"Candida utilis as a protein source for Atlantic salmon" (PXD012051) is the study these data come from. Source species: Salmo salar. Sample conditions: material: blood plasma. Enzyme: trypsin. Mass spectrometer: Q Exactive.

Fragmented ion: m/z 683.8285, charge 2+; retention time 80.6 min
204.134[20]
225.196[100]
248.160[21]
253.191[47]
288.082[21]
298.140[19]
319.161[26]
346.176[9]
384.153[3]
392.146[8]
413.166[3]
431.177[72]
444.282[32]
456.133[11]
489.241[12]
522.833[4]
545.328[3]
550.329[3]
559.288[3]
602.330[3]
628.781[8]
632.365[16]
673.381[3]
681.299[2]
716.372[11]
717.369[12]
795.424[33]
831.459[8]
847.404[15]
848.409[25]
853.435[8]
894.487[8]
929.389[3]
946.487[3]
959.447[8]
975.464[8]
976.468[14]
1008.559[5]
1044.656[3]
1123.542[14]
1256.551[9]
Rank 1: GDDANVYSIIDGK
Est. probability: 0.99
Formula: C58H91N15O23
Cleavages seen: 7 of 12
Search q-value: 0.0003
Taxon: Salmo salar
Neutral mass: 1365.642 Da
Order taken from the database: G1-D3, A4-N5, G12-K13
Peak assignments: 204.13 = y2; 319.16 = y3; 545.33 = y5; 632.37 = y6; 795.42 = y7; 894.49 = y8; 288.08 = b3; 456.13 = b5-NH3